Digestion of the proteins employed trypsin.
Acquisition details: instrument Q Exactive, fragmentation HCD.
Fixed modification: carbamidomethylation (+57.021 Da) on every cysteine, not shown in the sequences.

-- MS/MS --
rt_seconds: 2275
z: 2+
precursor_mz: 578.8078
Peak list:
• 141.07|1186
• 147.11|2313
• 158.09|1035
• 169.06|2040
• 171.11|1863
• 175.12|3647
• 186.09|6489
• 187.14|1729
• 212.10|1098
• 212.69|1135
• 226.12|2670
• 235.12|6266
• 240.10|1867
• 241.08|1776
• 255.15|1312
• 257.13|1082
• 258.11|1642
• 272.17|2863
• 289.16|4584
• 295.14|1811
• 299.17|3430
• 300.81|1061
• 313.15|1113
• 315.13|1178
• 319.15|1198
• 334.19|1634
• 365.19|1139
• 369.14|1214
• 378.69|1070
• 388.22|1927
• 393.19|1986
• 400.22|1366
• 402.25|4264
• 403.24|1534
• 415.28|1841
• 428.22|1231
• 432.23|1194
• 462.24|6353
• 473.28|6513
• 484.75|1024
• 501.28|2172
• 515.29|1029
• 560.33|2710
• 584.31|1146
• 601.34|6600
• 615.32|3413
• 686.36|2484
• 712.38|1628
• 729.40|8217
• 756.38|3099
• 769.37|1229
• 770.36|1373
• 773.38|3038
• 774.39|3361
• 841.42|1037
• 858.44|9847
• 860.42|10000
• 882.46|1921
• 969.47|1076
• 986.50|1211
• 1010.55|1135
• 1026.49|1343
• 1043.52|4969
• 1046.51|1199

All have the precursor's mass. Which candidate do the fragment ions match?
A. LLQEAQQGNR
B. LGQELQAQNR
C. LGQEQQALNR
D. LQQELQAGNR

C, which is LGQEQQALNR.

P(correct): 99%
Ion assignments: 858.44 y7, 729.40 y6, 601.34 y5, 473.28 y4, 1043.52 y9, 289.16 y2, 402.25 y3, 175.12 y1, 299.17 b3, 171.11 b2, 712.38 y6-NH3, 1026.49 y9-NH3, 428.22 b4, 986.50 y8, 315.13 internal GQE, 584.31 y5-NH3, 969.47 y8-NH3, 841.42 y7-NH3, 158.09 y1-NH3, 484.75 y8-H2O++